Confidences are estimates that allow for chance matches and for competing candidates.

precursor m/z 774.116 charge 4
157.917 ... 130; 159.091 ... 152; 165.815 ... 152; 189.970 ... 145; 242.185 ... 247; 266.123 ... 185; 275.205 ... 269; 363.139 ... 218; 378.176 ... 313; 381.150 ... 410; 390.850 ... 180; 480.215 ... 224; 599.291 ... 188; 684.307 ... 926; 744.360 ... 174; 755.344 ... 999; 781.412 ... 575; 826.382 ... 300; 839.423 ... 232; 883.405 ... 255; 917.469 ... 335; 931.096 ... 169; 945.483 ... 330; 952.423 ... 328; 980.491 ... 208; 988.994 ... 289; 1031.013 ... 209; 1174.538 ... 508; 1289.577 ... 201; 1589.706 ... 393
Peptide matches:
* HQDVFGAAGSM(+15.99)SGGVDFRPFPNNWDIKK (90%)
Modified residues: oxidation on M11 | Elemental formula: C138H201N39O41S | Matched intensity: 71% | Protein: Candidate esterase Carbohydrate esterase family 1 (Fjoh_4810, A5FAG7)
Fragment assignments: 159.09 (W immonium); 242.19 (internal IK); 266.12 (b2); 275.21 (y2); 363.14 (b3-18); 378.18 (b7^2); 381.15 (b3); 480.22 (b4); 684.31 (b6); 755.34 (b7); 781.41 (y12^2); 826.38 (b8); 883.41 (b9); 917.47 (y7); 945.48 (y16^2); 952.42 (b10-18); 980.49 (y17-17^2); 988.99 (y17^2)

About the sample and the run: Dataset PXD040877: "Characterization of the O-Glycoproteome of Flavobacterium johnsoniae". Taxonomy: Flavobacterium johnsoniae UW101. Experimental condition: strain: UW101; material: soluble fraction; extract: SDS-PAGE gel bands, trypsin digest. Protease used: trypsin. Measurements were performed with Orbitrap Fusion Lumos as the instrument.